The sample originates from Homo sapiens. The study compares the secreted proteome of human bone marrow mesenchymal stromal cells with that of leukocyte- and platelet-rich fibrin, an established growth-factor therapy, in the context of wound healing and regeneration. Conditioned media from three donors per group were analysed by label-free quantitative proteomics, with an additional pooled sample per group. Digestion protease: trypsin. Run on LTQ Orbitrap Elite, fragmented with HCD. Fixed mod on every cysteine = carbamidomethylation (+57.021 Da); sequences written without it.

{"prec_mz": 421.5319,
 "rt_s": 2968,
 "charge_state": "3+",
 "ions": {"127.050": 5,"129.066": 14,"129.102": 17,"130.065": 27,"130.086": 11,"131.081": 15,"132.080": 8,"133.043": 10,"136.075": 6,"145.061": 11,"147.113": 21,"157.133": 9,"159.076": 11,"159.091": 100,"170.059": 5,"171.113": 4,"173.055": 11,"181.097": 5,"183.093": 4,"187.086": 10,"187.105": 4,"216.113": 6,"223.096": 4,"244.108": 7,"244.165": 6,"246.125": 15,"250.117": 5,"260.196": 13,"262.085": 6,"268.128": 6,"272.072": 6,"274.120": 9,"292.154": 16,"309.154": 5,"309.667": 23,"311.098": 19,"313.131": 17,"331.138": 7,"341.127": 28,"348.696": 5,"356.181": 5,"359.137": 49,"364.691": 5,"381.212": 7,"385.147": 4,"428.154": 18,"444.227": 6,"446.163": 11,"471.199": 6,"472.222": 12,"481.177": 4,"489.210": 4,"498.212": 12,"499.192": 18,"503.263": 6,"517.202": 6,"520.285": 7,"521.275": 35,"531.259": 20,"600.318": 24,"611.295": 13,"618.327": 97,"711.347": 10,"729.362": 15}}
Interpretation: DGWSAQPTCIK (prob. 0.99)
PTMs: only the fixed ones; Chemical formula: C54H83N15O18S; Monoisotopic mass: 1261.5761 Da; Matched intensity: 69%; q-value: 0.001; Source protein: Complement factor H (CFH, P08603); Residues: 497-507; Taxon: Homo sapiens; Precursor neutral mass: 1261.574 Da
Fragment matches:
147.113  y1
260.196  y2
521.275  y4
618.327  y5
309.667  y5++
173.055  b2
359.137  b3
446.163  b4
517.202  b5
129.102  y1-H2O
130.086  y1-NH3
503.263  y4-H2O
600.318  y5-H2O
729.362  y6-NH3
364.691  y6-H2O++
341.127  b3-H2O
428.154  b4-H2O
499.192  b5-H2O
145.061  a2
331.138  a3
489.210  a5
131.081  internal SA-CO
159.076  internal SA
216.113  internal GW-CO
244.108  internal GW
246.125  internal WS-CO
262.085  internal TC
274.120  internal WS
472.222  internal PTCI
133.043  imm(C(cam))
159.091  imm(W)